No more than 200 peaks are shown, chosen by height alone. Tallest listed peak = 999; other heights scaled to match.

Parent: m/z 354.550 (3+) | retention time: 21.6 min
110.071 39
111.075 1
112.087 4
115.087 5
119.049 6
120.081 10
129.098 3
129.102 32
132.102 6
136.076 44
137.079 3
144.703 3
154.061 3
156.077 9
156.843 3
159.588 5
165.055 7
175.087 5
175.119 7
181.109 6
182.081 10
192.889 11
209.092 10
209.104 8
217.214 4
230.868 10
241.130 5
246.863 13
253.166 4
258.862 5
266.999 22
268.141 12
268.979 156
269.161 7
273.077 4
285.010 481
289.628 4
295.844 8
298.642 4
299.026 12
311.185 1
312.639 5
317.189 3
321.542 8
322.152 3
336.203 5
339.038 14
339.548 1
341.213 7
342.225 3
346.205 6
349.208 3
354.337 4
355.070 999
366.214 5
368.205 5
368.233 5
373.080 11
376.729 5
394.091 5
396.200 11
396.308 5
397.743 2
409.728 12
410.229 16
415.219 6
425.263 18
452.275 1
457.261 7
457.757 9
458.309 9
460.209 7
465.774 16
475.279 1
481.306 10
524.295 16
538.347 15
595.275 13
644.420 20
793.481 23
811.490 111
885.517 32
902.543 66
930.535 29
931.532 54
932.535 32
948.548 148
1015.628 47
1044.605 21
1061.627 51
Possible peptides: {"(-17.03)-QRAGKIRHL": 0.90}
Modified residues: cyclisation to pyroglutamate on the N-terminus
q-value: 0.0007
Fragment annotation: imm. H (110.07), imm. H isotope (111.08), imm. R-NH3 (112.09), y1 (132.10), b2 (268.14), y2 (269.16), a3 (311.19), b3-NH3 (322.15), a4 (368.21), b4 (396.20), y3 (425.26), b8-NH3 2+ (457.26), b8 2+ (465.77), b5 (524.30), y4 (538.35), b7 (793.48), a8 (902.54), b8 (930.54)

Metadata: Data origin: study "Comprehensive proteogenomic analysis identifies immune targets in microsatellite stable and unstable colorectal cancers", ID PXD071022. Species sampled: Homo sapiens. Experimental condition: material: primary tumor tissue (colon); clinical group: colorectal adenocarcinoma; extract: HLA class I peptides (W6/32 immunoprecipitation). No protease step here; the peptides were measured undigested. Instrument used: Orbitrap Ascend.